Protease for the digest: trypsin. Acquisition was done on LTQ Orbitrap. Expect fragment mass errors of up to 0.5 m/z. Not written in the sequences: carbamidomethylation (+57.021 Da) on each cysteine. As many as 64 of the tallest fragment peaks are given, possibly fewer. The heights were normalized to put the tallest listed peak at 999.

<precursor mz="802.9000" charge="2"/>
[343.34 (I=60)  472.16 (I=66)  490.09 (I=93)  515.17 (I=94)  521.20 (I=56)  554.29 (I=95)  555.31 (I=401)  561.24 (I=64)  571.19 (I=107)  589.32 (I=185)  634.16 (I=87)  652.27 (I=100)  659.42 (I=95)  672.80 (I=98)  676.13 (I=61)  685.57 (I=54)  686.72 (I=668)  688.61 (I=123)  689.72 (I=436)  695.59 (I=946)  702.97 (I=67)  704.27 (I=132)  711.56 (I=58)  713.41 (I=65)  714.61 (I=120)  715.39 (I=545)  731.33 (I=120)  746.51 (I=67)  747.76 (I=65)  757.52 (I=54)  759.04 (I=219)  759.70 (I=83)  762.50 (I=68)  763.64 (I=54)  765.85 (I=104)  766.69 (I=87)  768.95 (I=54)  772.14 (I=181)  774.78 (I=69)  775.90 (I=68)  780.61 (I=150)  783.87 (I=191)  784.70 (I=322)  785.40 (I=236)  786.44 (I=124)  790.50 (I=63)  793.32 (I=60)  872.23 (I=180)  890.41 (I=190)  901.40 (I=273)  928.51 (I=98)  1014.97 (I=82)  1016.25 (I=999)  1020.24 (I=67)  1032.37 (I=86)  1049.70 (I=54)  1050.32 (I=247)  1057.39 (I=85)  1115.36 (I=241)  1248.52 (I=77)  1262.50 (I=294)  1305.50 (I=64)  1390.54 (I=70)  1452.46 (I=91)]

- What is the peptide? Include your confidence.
  1. TIQFVDWCPTGFK[Label:13C(6)]: very strong, 99%

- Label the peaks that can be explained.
  555.31 = y5 | 715.39 = y6 | 901.40 = y7 | 1016.25 = y8 | 1115.36 = y9 | 1262.50 = y10 | 1390.54 = y11 | 695.59 = y11++ | 490.09 = b4 | 589.32 = b5 | 704.27 = b6 | 890.41 = b7 | 1050.32 = b8 | 1248.52 = b10 | 1305.50 = b11 | 1452.46 = b12 | 472.16 = b4-H2O | 571.19 = b5-H2O | 1032.37 = b8-H2O | 561.24 = a5

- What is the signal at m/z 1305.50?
  The ion b11 accounts for m/z 1305.50: the first 11 residues (TIQFVDWCPTG), charge 1+.

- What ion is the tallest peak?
  Ion y8 is the peak at m/z 1016.25: the last 8 residues (DWCPTGFK), charge 1+.